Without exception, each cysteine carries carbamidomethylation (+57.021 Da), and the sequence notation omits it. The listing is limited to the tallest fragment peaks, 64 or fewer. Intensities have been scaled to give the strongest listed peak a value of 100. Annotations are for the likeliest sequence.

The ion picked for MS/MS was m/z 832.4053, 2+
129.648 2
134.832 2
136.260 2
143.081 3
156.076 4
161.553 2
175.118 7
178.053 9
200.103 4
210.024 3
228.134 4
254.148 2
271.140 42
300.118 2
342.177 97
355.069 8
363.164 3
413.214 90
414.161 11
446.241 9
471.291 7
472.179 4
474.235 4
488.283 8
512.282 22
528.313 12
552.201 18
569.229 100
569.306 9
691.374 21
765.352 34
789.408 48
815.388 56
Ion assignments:
  156.076 y1
  472.179 y4
  569.229 y5
  765.352 y7
  143.081 b1
  271.140 b2
  342.177 b3
  413.214 b4
  512.282 b5
  569.306 b6
  552.201 y5-NH3
  200.103 internal-QA
  228.134 internal-AVG
  300.118 internal-PSD
  414.161 internal-PSDN
Call: [+43.0058]-VQAAVGTSAAPVPSDNH (prob. 90%)
Modifications: carbamylation on the N-terminus | Molecular formula: C69H110N22O26 | Precursor error: -0.1 ppm | Explained intensity: 68% | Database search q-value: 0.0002 | Taxon: Homo sapiens | Precursor neutral mass: 1662.796 Da | Residues the ladder does not order: T7-A10, P11-V12, S14-N16

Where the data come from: The sample derives from Homo sapiens. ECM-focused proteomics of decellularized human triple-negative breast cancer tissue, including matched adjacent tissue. enzyme=trypsin. MS used: Q Exactive.